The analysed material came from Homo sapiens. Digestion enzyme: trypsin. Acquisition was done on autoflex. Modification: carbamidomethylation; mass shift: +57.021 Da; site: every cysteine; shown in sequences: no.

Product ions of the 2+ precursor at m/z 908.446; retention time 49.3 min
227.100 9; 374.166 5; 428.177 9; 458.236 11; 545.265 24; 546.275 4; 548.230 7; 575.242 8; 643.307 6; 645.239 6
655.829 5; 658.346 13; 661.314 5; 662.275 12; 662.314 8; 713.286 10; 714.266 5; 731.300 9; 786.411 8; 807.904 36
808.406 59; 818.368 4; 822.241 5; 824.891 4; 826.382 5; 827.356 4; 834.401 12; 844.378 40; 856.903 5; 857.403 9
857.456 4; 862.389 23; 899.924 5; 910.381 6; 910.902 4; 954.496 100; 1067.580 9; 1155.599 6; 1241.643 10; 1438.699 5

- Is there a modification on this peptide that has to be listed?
  No, none to report.

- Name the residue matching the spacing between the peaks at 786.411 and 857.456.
  Gap 71.045: alanine (A), residue mass 71.037.

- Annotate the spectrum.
  458.236 y4, 545.265 y5 +S, 658.346 y6 +I, 786.411 y7 +Q, 857.456 y8 +A, 954.496 y9 +P, 1067.580 y10 +I, 1241.643 y12 +SS, 807.904 y15(2+) +PEF, 428.177 b4, 575.242 b5 +F, 662.275 b6 +S, 862.389 b8 +SI, 645.239 b6-NH3, 731.300 b7-H2O, 844.378 b8-H2O, 1438.699 b14-NH3, 834.401 a8, 899.924 prec-NH3(2+), 227.100 int(PE), 374.166 int(PEF), 548.230 int(PEFSS), 661.314 int(PEFSSI), 808.406 y15(2+) 13C

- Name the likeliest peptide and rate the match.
  SNPEFSSIPAQISPEGR
Match probability: 0.99
Next best: n/a

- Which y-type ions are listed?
  y4, y5, y6, y7, y8, y9, y10, y12 and y15.